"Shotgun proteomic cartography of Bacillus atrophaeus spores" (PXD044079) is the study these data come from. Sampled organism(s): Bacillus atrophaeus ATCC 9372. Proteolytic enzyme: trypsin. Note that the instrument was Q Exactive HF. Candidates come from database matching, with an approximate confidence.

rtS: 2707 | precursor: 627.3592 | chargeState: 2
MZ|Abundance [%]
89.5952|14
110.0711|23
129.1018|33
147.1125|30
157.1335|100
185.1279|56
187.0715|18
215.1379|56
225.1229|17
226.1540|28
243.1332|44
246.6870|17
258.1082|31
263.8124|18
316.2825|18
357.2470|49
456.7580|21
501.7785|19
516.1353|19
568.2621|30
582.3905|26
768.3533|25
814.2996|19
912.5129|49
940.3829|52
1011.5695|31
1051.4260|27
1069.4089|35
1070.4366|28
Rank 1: ELVDNTPKPLK 99%
Calculated monoisotopic mass: 1252.7027 Da; Precursor error: +0.9 ppm; Intensity explained: 38%; Bond coverage: 5 of 10; Protein's organism: Bacillus atrophaeus; Measured neutral mass: 1252.704 Da
Peak annotations: {"129.10": "y1-H2O", "147.11": "y1", "215.14": "a2", "225.12": "b2-H2O", "243.13": "b2", "357.25": "y3", "456.76": "y8++", "582.39": "y5", "912.51": "y8", "1011.57": "y9"}